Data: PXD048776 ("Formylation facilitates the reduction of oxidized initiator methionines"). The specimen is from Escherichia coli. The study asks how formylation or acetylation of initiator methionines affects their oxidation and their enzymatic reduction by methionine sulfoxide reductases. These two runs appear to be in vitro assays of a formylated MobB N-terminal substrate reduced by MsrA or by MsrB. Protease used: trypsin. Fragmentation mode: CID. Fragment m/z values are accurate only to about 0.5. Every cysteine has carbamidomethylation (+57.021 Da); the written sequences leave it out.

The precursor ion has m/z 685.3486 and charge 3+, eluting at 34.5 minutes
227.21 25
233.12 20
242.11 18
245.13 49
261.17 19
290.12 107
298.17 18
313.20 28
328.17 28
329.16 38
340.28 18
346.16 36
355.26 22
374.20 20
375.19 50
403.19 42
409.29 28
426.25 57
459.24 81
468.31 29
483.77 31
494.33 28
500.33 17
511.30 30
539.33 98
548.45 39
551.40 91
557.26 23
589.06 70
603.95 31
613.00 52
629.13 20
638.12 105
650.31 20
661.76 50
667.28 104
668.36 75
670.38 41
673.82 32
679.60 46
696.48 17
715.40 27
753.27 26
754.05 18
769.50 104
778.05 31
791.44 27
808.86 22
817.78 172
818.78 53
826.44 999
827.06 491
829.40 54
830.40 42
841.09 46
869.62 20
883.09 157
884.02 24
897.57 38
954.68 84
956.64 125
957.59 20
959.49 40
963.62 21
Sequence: AAFIPSKDEEHNNQVLNK (99%)
Monoisotopic mass: 2053.0229 Da; Error: +0.5 ppm; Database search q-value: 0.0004; Protein match: Malate synthase A (aceB, P08997); Organism: Escherichia coli; Residues the ladder does not order: S6-E9, E10-H11, N12-Q14
What each peak is: 261.17 y2 | 290.12 b3 | 374.20 y3 | 403.19 b4 | 539.33 y9-H2O++ | 548.45 y9++ | 551.40 y14+++ | 638.12 y16+++ | 778.05 y13++ | 791.44 b14++ | 817.78 y14-H2O++ or y14-NH3++ | 826.44 y14++ | 829.40 y7 | 841.09 b15++ | 883.09 y15++ | 897.57 b16++ | 954.68 b17++ | 956.64 y16++ | 959.49 b9